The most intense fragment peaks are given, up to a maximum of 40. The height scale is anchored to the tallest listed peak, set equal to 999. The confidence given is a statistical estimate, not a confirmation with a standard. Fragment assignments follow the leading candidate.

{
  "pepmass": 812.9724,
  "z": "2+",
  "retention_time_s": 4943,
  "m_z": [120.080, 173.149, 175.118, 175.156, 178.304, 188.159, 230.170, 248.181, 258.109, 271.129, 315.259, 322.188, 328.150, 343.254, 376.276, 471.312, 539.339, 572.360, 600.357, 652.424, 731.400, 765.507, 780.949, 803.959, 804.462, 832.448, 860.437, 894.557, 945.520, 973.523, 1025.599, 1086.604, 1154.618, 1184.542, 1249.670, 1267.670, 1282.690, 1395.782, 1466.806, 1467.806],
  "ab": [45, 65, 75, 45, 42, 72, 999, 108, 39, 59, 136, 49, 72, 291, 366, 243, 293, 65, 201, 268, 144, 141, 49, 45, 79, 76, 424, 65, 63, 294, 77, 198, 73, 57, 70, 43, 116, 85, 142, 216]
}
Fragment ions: 230.170 [tag ion]; 258.109 [internal QE]; 315.259 [a1]; 343.254 [b1]; 376.276 [y1]; 471.312 [b2]; 539.339 [y2]; 572.360 [a3]; 600.357 [b3]; 652.424 [y3]; 731.400 [b4]; 765.507 [y4]; 803.959 [precursor-H2O++]; 804.462 [precursor-NH3++]; 832.448 [a5]; 860.437 [b5]; 894.557 [y5]; 973.523 [b6]; 1025.599 [y6]; 1086.604 [b7]; 1249.670 [b8]; 1282.690 [y8]
Best candidate: (tmt)-LQEMEILYK(tmt) [99%]
Modifications: a TMT 6/10/11-plex tag on the N-terminus and a TMT 6/10/11-plex tag on K9; Molecular formula: C69[13C]8H127N13[15N]2O20S; Monoisotopic mass: 1623.9312 Da; Precursor mass error: -0.6 ppm; Share of listed intensity explained: 77%; Backbone bonds with an ion: 8 of 8; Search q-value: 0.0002

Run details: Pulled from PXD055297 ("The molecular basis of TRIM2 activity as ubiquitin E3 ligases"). Organisms in this study: Homo sapiens and Mus musculus. Recorded for this sample: method: TMT isobaric labelling, high pH reversed-phase fractionation, nanoLC-MS/MS DDA; fraction: fraction 3. Enzyme used for proteolysis: trypsin. Fragmented by HCD.